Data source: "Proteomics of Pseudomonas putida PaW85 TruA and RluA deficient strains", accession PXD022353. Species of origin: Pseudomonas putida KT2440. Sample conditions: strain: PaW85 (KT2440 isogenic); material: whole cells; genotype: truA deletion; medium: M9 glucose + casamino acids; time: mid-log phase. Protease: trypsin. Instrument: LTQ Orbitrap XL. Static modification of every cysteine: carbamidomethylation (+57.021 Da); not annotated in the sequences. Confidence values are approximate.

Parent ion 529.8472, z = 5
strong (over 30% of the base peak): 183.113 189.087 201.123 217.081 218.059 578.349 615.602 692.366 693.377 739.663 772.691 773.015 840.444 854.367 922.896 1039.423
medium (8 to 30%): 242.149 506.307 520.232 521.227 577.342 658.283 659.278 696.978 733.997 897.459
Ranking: {"LSEVGALMHTETISHSYMHCWR": "very likely"}
Cleavages seen: 10 of 21
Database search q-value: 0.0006
Organism: Pseudomonas putida
Measured neutral mass: 2644.200 Da
Order not shown by the fragments: L1-S2, G5-A6, T10-H15, S16-M18, C20-R22
Peak assignments:
- 739.663: y18^3
- 217.081: internal SE
- 189.087: internal SE-28
- 201.123: b2
- 183.113: b2-18
- 854.367: y13^2
- 1039.423: y7
- 772.691: y19^3
- 615.602: y14^3
- 922.896: y14^2
- 696.978: y16^3
- 521.227: y3
- 658.283: y4
- 659.278: y15^3
- 242.149: internal GAL